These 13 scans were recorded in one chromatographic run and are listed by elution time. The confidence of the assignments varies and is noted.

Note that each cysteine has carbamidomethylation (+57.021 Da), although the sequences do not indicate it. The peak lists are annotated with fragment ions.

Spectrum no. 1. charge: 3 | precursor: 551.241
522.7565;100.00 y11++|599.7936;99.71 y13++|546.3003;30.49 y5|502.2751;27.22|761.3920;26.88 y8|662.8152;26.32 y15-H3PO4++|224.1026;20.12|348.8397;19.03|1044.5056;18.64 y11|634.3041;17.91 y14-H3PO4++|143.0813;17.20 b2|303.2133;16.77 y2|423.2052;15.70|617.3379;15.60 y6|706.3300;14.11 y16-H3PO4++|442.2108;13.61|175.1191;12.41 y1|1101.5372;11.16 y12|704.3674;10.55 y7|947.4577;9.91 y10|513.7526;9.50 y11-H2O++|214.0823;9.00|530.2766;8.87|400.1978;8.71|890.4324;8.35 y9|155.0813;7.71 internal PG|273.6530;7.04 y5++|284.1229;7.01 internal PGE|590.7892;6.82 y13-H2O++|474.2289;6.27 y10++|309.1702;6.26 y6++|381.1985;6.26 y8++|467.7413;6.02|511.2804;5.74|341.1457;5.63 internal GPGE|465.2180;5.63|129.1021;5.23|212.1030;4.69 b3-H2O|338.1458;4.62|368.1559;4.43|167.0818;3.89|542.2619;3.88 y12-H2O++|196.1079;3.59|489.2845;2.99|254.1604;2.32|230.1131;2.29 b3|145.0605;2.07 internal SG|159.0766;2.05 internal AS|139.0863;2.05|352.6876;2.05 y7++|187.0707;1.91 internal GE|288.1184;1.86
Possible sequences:
1) AASGS(+79.97)PGPGEGSAGGEKR (prob. 0.99)
PTMs: phosphorylation on S5 | Chemical formula: C62H103N22O29P | Share of listed intensity explained: 75% | Cleavage: one end was not made by the enzyme | Order not shown by the fragments: G4-S5, G14-E16

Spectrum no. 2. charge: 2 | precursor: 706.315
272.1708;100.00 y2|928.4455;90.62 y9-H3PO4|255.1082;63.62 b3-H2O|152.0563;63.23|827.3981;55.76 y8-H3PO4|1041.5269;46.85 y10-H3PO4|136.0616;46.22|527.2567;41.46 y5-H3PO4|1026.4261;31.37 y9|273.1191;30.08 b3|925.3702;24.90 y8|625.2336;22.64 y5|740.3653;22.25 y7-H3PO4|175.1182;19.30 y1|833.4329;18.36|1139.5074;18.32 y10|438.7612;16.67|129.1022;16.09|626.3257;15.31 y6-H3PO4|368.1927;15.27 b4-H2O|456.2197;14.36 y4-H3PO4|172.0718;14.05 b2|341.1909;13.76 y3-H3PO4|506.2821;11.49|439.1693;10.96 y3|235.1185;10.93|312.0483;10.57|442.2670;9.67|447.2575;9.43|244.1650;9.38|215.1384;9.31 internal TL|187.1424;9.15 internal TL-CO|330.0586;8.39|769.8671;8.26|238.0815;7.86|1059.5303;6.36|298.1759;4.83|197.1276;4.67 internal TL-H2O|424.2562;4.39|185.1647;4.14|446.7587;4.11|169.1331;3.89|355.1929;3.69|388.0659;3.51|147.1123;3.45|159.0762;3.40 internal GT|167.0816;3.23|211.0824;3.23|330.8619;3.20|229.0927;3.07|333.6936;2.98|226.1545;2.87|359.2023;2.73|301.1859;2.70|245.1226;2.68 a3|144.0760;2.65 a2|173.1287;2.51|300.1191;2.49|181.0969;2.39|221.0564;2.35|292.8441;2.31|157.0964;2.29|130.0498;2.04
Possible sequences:
1) NGTLTSNVADS(+79.97)PR (prob. 0.99)
PTMs: phosphorylation on S11 | Chemical formula: C53H91N18O25P | Share of listed intensity explained: 68% | Cleavage: one end was not made by the enzyme | Order not shown by the fragments: N1-G2, S6-V8, A9-D10

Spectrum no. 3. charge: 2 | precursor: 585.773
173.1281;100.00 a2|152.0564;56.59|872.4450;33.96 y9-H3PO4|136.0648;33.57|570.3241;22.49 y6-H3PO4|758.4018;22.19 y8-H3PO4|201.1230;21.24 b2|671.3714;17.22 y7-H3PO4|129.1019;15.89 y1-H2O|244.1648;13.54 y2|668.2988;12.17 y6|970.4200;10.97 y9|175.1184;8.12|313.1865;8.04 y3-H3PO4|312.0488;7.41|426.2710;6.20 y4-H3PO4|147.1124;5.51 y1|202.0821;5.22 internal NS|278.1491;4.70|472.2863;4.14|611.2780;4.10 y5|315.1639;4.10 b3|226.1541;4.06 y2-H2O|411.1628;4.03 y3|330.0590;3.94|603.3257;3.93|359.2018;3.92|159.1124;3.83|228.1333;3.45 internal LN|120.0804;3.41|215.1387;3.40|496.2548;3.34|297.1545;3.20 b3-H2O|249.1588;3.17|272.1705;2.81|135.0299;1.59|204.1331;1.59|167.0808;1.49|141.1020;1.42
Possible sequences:
1) SLNSTGSLS(+79.97)PK (prob. 0.99)
PTMs: phosphorylation on S9 | Chemical formula: C45H80N13O21P | Share of listed intensity explained: 68% | Cleavage: one end was not made by the enzyme | Order not shown by the fragments: S1-L2, S4-T5, S7-L8

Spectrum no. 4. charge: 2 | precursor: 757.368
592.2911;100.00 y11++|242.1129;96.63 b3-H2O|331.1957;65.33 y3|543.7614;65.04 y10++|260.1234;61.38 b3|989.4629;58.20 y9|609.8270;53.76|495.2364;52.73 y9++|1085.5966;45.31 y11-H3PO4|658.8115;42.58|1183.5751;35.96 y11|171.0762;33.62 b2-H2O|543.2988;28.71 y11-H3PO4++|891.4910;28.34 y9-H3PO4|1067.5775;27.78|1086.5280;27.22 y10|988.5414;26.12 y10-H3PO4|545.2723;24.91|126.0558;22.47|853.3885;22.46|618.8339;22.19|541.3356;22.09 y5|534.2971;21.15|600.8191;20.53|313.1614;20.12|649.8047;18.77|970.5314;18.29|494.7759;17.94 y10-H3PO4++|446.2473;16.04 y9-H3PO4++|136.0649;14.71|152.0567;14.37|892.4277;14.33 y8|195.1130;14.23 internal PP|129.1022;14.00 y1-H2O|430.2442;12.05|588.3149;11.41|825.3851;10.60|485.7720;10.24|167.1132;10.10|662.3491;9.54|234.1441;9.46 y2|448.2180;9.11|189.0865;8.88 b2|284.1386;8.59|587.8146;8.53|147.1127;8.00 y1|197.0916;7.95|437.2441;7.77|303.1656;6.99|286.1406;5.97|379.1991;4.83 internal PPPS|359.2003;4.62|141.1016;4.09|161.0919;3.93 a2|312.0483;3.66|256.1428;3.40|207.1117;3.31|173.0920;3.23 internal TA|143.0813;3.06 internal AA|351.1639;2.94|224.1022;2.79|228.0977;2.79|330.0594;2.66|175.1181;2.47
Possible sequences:
1) STAAPPPPSS(+79.97)PLPSK (prob. 0.80)
2) STAAPPPPS(+79.97)SPLPSK (prob. 0.20)

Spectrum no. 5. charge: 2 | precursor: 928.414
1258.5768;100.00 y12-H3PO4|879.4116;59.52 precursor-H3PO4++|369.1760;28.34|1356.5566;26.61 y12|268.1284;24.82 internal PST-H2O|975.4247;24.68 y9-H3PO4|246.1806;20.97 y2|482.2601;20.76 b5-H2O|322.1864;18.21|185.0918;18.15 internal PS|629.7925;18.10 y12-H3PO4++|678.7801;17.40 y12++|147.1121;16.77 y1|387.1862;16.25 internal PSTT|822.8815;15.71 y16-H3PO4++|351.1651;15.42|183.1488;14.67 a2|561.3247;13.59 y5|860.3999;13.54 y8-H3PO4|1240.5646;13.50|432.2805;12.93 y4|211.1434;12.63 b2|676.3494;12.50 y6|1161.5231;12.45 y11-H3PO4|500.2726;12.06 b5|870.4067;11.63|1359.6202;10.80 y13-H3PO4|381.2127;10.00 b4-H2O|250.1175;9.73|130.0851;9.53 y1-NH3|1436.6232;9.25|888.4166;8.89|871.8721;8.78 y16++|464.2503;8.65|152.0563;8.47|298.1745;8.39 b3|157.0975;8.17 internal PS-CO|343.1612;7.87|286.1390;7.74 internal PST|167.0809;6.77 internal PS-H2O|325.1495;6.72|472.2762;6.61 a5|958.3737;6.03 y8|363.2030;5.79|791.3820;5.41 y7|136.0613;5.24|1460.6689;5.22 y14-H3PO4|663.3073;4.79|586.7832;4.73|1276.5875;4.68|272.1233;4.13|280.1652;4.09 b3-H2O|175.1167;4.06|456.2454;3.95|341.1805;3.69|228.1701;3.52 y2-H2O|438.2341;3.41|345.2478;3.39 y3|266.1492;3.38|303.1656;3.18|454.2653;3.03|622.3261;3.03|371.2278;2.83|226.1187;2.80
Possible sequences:
1) IPSTTPSVDS(+79.97)DDESVVK (prob. 0.99)
PTMs: phosphorylation on S10 | Chemical formula: C74H123N18O35P | Share of listed intensity explained: 74% | Cleavage: one end was not made by the enzyme | Order not shown by the fragments: P6-D9

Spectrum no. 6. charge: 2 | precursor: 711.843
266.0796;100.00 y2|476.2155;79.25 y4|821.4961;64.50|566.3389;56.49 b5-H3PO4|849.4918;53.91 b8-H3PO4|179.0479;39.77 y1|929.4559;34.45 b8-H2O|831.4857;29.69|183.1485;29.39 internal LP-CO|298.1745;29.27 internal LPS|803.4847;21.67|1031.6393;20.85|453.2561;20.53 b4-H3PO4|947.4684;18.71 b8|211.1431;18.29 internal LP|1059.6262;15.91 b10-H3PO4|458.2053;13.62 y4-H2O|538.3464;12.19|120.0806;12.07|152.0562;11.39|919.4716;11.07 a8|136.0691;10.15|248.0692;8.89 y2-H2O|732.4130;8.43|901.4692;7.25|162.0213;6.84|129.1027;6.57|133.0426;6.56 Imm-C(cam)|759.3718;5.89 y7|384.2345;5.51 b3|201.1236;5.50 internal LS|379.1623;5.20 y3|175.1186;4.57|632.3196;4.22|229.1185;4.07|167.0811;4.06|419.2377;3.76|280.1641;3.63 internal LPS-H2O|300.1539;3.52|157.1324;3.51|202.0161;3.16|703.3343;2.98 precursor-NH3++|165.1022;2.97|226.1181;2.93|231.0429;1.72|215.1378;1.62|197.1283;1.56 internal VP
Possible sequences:
1) RVQS(+79.97)LPSVPLSC (prob. 0.99)
PTMs: phosphorylation on S4 | Chemical formula: C57H100N17O21PS | Share of listed intensity explained: 69% | Cleavage: one end was not made by the enzyme | Order not shown by the fragments: R1-Q3, S4-L5, P6-V8

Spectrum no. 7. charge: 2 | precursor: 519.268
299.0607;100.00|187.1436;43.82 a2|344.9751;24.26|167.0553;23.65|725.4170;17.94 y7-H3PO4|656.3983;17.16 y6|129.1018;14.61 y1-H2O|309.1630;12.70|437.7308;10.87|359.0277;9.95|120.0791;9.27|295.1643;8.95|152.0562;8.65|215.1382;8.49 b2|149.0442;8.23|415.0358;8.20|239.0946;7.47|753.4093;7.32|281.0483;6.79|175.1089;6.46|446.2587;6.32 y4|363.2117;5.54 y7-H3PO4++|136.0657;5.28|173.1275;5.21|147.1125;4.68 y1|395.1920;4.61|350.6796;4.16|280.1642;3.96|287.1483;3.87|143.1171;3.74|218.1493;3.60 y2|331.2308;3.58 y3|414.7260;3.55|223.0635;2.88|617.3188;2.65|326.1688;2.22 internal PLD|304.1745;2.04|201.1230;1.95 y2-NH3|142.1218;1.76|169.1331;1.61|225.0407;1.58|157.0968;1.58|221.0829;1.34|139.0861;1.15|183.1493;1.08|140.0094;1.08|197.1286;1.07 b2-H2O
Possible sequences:
1) TIS(+79.97)PLDLAK (prob. 0.99)
PTMs: phosphorylation on S3 | Chemical formula: C43H77N10O17P | Share of listed intensity explained: 30% | Cleavage: one end was not made by the enzyme | Order not shown by the fragments: T1-I2, P4-L5

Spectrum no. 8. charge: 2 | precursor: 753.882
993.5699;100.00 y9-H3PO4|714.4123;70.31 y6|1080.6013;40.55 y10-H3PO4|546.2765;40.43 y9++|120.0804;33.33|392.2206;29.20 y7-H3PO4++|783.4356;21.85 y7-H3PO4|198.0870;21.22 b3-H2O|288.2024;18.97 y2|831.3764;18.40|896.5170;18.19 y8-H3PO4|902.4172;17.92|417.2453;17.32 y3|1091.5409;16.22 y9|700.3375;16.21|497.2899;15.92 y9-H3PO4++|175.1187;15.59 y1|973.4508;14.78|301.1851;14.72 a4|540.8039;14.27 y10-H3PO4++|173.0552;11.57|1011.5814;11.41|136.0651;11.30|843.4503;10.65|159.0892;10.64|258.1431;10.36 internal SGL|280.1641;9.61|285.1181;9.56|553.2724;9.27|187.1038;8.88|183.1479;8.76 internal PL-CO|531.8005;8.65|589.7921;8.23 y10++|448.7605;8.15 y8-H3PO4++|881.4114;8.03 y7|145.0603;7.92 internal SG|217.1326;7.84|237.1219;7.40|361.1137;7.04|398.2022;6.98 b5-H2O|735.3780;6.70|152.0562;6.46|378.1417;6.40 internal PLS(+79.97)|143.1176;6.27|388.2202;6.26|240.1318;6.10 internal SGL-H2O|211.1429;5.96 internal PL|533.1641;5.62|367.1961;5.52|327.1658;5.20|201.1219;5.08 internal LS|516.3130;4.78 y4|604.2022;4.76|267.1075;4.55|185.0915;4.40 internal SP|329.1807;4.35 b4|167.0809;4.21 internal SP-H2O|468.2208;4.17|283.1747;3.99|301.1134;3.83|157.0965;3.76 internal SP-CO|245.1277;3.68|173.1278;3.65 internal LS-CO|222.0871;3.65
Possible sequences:
1) ASGLSPLS(+79.97)PTVELR (prob. 0.99)
PTMs: phosphorylation on S8 | Chemical formula: C62H108N17O24P | Share of listed intensity explained: 66% | Cleavage: one end was not made by the enzyme | Order not shown by the fragments: A1-L4, P6-L7, P9-T10

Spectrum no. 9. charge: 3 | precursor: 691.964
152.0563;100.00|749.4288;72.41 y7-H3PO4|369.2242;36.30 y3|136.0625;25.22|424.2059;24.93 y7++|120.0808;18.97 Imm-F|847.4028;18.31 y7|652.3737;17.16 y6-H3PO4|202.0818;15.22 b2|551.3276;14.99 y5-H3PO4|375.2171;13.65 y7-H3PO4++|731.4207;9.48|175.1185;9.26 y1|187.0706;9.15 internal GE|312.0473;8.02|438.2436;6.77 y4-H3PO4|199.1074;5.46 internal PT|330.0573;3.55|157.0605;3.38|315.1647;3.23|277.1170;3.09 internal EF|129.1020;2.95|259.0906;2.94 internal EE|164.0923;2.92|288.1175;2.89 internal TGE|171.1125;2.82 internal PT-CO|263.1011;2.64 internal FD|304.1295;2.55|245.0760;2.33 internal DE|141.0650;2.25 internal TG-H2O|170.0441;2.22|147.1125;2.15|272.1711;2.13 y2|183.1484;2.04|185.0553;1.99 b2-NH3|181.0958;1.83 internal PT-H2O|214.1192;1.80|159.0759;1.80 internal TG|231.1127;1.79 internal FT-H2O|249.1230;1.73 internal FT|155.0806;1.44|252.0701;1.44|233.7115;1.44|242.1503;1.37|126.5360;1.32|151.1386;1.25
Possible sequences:
1) SNFDEEFTGEAPTLS(+79.97)PPR (prob. 0.90)
PTMs: phosphorylation on S15 | Chemical formula: C87H129N22O35P | Share of listed intensity explained: 62% | Cleavage: one end was not made by the enzyme | Order not shown by the fragments: S1-N2, F3-A11, P12-S15

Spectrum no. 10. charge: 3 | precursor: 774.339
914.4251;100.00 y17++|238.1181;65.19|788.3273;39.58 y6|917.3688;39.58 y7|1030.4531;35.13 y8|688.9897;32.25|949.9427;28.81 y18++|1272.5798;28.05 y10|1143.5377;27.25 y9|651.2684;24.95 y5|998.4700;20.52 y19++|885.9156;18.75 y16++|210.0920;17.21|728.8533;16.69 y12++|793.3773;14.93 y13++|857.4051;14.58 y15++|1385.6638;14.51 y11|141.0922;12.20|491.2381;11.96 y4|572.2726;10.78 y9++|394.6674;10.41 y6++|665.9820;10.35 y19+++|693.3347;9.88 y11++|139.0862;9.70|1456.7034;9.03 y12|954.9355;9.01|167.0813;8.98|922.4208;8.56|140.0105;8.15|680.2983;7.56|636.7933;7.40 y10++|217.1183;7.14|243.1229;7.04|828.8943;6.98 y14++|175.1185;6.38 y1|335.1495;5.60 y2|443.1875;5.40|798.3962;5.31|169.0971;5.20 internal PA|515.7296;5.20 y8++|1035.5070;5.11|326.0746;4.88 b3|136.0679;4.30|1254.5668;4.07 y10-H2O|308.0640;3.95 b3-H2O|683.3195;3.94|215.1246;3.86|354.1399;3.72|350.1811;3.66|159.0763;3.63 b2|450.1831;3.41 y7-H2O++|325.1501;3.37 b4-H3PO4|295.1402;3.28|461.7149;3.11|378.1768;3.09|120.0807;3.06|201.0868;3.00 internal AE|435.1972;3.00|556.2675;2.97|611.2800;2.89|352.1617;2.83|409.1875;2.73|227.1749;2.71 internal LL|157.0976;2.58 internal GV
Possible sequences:
1) ASS(+79.97)PAGGGAEALELLEHCGVCR (prob. 0.95)
PTMs: phosphorylation on S3 | Chemical formula: C91H150N29O36PS2 | Share of listed intensity explained: 68% | Cleavage: one end was not made by the enzyme | Order not shown by the fragments: A1-S2, G19-V20

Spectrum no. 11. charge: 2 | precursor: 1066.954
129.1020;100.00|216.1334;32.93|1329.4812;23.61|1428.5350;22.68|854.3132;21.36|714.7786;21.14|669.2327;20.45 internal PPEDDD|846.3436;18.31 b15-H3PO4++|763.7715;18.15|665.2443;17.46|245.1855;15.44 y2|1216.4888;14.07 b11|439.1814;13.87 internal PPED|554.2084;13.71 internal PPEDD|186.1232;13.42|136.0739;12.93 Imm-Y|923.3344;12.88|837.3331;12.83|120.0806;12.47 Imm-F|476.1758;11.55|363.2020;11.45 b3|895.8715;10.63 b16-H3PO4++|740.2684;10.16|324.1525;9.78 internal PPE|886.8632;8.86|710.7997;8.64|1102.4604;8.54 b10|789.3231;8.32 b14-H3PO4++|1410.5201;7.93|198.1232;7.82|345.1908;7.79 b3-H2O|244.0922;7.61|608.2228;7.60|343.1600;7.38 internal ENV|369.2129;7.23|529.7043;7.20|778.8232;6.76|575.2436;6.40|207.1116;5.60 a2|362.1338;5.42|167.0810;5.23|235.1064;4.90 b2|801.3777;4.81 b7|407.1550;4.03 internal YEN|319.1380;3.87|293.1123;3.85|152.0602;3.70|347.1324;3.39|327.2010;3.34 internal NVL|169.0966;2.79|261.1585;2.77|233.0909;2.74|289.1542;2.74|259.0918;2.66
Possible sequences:
1) FSKPPEDDDANS(+79.97)YENVLI (prob. 0.85)
PTMs: phosphorylation on S12 | Chemical formula: C90H134N21O37P | Share of listed intensity explained: 32% | Cleavage: one end was not made by the enzyme | Order not shown by the fragments: F1-S2, P4-D7, D8-A10, S12-V16

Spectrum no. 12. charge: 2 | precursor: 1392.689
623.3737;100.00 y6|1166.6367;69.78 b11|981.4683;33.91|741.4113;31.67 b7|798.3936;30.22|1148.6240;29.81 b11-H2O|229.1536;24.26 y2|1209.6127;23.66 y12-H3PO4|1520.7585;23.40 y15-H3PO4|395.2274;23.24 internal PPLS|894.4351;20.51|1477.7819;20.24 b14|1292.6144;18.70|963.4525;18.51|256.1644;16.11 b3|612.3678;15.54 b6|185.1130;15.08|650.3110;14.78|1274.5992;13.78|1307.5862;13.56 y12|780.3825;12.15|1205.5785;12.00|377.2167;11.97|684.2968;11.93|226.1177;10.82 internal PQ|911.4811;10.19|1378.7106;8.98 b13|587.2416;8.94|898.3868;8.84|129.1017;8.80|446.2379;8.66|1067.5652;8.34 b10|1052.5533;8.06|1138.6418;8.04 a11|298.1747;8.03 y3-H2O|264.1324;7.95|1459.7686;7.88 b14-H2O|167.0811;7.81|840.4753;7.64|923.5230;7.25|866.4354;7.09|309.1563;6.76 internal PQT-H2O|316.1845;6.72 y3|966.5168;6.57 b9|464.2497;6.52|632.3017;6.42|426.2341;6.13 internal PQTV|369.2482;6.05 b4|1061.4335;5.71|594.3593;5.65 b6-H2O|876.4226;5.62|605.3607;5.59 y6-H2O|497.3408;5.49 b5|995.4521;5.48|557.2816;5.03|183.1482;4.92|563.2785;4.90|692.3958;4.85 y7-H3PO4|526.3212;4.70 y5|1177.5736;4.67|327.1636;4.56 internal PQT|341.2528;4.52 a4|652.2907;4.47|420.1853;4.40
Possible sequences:
1) LAALKDEPQTVPDVPSFGES(+79.97)PPLSPI (prob. 0.85)
2) LAALKDEPQTVPDVPS(+79.97)FGESPPLSPI (prob. 0.10)
PTMs: phosphorylation on S20 | Chemical formula: C123H195N28O43P | Share of listed intensity explained: 58% | Cleavage: one end was not made by the enzyme | Order not shown by the fragments: L1-A3, P8-Q9, P12-D13, P15-S20, P22-L23, P25-I26

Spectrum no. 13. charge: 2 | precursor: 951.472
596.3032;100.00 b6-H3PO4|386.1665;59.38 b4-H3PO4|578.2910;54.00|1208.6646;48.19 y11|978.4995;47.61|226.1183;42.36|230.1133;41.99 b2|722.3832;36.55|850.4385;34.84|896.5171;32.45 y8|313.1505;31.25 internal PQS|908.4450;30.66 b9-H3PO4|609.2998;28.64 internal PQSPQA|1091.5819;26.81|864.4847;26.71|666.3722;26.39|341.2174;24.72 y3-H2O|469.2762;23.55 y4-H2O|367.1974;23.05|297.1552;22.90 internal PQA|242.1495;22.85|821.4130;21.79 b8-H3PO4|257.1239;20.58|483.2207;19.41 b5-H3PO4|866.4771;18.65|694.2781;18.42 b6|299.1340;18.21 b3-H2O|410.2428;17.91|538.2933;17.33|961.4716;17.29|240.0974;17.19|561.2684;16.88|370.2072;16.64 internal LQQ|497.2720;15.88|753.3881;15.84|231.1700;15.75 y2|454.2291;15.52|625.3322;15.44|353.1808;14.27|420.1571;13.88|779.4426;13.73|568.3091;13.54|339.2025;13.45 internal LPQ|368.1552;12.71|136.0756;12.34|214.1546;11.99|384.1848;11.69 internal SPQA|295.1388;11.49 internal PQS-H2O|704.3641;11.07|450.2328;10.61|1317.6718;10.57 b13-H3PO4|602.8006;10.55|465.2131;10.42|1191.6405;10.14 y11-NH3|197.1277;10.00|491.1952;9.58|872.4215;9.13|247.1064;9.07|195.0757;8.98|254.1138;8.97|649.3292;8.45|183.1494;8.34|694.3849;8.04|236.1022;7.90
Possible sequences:
1) TQSS(+79.97)PLPQSPQALQQLV (prob. 0.60)
2) TQS(+79.97)SPLPQSPQALQQLV (prob. 0.40)

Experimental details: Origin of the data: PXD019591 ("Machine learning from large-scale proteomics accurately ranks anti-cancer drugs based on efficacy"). Organism(s): Homo sapiens. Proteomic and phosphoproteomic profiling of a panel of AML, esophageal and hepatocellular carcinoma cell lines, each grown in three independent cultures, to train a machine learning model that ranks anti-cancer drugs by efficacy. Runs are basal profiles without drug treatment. The sample: material: cancer cell line. enzyme=trypsin. Acquisition instrument: Q Exactive Plus.